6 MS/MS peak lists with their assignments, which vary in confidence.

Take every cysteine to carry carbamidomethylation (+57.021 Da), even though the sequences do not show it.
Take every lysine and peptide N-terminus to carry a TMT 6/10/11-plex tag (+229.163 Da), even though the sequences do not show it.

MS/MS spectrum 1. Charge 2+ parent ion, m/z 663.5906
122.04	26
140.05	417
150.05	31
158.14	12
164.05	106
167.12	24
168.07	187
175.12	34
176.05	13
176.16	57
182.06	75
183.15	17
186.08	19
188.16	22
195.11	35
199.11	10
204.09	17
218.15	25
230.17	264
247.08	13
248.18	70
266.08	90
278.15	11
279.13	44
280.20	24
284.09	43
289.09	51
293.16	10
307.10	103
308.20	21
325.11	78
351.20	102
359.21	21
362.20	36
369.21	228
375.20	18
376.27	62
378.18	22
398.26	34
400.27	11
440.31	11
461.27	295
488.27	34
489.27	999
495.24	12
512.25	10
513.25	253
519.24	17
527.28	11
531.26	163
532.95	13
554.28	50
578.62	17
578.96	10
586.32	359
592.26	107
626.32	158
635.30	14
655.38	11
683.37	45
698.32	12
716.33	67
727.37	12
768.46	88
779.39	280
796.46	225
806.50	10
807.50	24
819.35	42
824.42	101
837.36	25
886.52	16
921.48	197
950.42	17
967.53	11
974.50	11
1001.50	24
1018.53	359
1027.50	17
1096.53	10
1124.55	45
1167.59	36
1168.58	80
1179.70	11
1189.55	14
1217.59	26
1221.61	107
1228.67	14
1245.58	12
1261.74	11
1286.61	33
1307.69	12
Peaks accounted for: none made
Suggested sequence: unknown
Neutral mass: 1325.167 Da

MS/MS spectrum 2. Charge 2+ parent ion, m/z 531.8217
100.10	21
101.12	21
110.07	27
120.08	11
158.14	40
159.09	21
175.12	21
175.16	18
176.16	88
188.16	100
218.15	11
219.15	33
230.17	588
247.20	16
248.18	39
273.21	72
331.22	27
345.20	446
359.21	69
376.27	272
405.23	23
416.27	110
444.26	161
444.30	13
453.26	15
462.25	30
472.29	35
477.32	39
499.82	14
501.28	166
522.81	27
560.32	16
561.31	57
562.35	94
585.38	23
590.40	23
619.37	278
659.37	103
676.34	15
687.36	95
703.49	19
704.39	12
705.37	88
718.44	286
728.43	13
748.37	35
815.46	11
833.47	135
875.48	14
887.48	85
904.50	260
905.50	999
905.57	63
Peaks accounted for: none made
Suggested sequence: no confident match
Neutral mass: 1061.629 Da

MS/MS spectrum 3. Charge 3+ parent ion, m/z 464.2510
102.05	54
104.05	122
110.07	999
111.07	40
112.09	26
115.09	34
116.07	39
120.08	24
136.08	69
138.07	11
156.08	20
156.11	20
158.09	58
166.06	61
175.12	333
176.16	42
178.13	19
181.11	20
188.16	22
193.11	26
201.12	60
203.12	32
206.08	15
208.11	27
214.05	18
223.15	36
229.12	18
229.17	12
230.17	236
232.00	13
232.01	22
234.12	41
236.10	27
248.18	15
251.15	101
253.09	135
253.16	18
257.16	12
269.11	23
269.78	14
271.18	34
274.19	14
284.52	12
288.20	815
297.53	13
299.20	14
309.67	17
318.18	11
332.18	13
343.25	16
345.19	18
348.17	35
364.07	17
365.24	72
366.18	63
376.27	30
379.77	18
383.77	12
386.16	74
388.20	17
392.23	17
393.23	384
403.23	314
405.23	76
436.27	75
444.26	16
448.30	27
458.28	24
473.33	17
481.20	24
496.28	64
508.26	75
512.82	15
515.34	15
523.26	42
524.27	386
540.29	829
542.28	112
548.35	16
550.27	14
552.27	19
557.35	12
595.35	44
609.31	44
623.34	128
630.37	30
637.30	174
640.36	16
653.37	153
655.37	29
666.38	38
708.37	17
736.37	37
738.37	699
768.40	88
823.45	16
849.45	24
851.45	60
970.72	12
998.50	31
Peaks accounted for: 175.12 y1 +R | 288.20 y2 +L | 403.23 y3 +D | 540.29 y4 +H | 653.37 y5 +L | 768.40 y6 +D | 998.50 y8 +MV | 393.23 b1 +Y | 524.27 b2 +M | 623.34 b3 +V | 738.37 b4 +D | 851.45 b5 +L | 552.27 b7 2+ +HD | 158.09 y1-NH3 | 271.18 y2-NH3 | 523.26 y4-NH3 | 318.18 y5-H2O 2+ | 849.45 y7-H2O | 365.24 a1 | 496.28 a2 | 595.35 a3 | 823.45 a5 | 201.12 internal DL-CO | 223.15 internal LH-CO | 229.12 internal DL | 251.15 internal LH | 253.09 internal HD | 366.18 internal DLH | 481.20 internal DLHD | 104.05 imm. M | 110.07 imm. H | 112.09 imm. R-NH3 | 136.08 imm. Y | 230.17 cleaved tag
Suggested sequence: YMVDLHDLR
How sure: 0.95
Also possible: none close
Molecular formula: C59[13C]4H100N15[15N]O17S
Source protein: AAA+ ATPase domain-containing protein (NEMVEDRAFT_v1g244806, A7SF03)
Residues: 1155-1163
Neutral mass: 1389.731 Da

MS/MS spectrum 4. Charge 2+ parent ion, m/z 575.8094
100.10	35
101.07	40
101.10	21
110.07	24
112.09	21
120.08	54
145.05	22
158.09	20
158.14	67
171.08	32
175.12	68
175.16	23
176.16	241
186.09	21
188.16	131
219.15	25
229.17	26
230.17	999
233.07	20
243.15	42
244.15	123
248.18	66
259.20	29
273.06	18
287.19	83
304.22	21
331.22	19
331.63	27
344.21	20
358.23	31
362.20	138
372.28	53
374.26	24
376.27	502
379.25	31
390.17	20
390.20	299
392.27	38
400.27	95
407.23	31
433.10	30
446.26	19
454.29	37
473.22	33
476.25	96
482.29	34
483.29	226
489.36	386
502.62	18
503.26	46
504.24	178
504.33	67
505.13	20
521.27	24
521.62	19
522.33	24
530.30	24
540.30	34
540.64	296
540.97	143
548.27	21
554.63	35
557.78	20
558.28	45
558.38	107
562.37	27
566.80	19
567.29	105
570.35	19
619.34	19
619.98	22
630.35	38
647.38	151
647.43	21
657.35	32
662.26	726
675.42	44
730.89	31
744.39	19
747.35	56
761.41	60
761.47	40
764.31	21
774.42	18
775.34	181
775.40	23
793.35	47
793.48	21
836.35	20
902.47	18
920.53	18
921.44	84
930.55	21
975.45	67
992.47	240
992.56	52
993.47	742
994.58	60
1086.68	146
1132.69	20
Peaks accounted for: none made
Suggested sequence: none found
Neutral mass: 1149.604 Da

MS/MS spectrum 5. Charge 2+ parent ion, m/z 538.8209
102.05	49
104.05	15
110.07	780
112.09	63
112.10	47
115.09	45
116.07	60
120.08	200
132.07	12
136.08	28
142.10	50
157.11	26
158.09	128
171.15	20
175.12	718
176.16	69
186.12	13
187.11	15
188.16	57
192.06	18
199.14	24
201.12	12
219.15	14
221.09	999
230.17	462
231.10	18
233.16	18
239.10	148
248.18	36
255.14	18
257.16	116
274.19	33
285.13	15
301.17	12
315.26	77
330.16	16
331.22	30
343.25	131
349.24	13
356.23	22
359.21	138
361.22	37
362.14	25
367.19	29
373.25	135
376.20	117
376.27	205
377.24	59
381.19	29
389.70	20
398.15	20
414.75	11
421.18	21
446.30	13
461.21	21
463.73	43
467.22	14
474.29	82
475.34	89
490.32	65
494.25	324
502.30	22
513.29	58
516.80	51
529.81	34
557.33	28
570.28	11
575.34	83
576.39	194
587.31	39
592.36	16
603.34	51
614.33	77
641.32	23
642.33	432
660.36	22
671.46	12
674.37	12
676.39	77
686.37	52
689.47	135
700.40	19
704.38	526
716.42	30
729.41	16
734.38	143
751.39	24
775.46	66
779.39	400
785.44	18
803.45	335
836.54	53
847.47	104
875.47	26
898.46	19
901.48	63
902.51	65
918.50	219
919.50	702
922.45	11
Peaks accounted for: 175.12 y1 +R | 274.19 y2 +V | 361.22 y3 +S | 587.31 y5 +PE | 700.40 y6 +I | 377.24 b1 +F | 490.32 b2 +I | 716.42 b4 +PE | 803.45 b5 +S | 902.51 b6 +V | 157.11 y1-H2O | 158.09 y1-NH3 | 257.16 y2-NH3 | 570.28 y5-NH3 | 785.44 b5-H2O | 349.24 a1 | 775.46 a5 | 529.81 p-H2O 2+ | 102.05 imm. E | 112.09 imm. R-NH3 | 120.08 imm. F | 230.17 cleaved tag
Suggested sequence: FIPESVR
How sure: 0.55
Also possible: FLPESVR (0.05); something unlisted (0.40)
Mass alone cannot separate the I and L versions.
Neutral mass: 1075.627 Da

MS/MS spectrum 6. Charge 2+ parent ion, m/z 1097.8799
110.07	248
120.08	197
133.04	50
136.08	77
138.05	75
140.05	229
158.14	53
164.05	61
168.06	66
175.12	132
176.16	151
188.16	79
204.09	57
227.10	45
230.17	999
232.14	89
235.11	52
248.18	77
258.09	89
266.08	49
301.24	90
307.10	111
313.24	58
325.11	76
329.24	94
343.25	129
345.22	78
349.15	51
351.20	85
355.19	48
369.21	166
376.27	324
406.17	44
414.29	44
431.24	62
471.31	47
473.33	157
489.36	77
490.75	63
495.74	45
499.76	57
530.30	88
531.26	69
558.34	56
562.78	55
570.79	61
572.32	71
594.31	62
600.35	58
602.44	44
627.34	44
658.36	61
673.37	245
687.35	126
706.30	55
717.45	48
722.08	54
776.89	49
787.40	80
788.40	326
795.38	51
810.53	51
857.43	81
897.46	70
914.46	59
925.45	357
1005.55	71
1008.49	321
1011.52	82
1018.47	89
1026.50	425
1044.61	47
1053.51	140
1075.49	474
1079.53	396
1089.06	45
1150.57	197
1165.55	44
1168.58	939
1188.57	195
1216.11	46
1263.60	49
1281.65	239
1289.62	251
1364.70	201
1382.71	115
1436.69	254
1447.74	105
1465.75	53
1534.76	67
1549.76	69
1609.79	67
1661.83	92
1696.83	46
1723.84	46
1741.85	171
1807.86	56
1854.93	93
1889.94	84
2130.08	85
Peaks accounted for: none made
Suggested sequence: not identified
Neutral mass: 2193.745 Da

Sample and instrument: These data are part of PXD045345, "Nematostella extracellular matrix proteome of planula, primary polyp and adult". Biological source: Nematostella vectensis. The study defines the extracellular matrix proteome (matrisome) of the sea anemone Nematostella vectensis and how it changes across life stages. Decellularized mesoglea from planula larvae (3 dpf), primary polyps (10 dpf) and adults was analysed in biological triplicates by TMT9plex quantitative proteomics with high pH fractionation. Enzyme: trypsin. MS used: Q Exactive.